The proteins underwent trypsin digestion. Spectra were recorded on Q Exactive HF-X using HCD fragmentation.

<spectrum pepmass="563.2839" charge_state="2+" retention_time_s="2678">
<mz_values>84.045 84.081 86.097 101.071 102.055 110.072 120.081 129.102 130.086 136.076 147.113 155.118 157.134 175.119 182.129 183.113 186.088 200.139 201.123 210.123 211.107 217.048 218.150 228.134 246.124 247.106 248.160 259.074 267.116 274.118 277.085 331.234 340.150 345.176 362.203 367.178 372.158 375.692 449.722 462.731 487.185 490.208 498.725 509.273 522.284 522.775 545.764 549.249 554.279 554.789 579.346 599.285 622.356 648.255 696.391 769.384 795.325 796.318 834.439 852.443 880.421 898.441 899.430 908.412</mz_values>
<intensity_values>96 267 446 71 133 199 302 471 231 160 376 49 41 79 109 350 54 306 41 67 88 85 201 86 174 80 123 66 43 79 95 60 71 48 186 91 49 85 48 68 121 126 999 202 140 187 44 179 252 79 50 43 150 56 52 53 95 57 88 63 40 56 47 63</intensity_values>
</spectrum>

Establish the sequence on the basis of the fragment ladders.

Precursor: m/z 563.2839; charge: 2+; neutral mass: 1124.553 Da.

y series, read from the C-terminus, beginning at water plus a proton (19.018):
y1 147.113: +128.095 = K
y2 248.160: +101.047 = T
y3 362.203: +114.043 = N
y4 509.273: +147.070 = F
y5 622.356: +113.083 = L/I
y6 769.384: +147.028 = M(+15.99)
y7 898.441: +129.057 = E
Beyond the last y ion, up to the whole peptide (MH+): 227.12 = perhaps A + R, or L/I + N, or Q + V (order unknown)

Partial sequence: [227.12]EM(ox)LFNTK. L = Leu or Ile.

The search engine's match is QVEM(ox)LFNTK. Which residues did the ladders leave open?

227.12: QV, 227.127 by calculation
The whole peptide comes to 1124.554 Da, against 1124.553 measured.

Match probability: 0.99
Ions assigned: 147.113 (y1+ +K), 248.160 (y2+ +T), 362.203 (y3+ +N), 509.273 (y4+ +F), 622.356 (y5+ +L), 769.384 (y6+ +M(ox)), 898.441 (y7+ +E), 449.722 (y7++), 228.134 (b2+ +QV), 129.102 (y1-H2O+), 130.086 (y1-NH3+), 345.176 (y3-NH3+), 834.439 (y7-CH4SO+), 880.421 (y7-H2O+), 210.123 (b2-H2O+), 211.107 (b2-NH3+), 340.150 (b3-NH3+), 487.185 (b4-NH3+), 599.285 (b5-H2O+), 101.071 (a1+), 200.139 (a2+), 554.279 (precursor-H2O++), 84.045 (imm. E-H2O), 84.081 (imm. K-NH3), 86.097 (imm. L/I), 102.055 (imm. E), 120.081 (imm. F)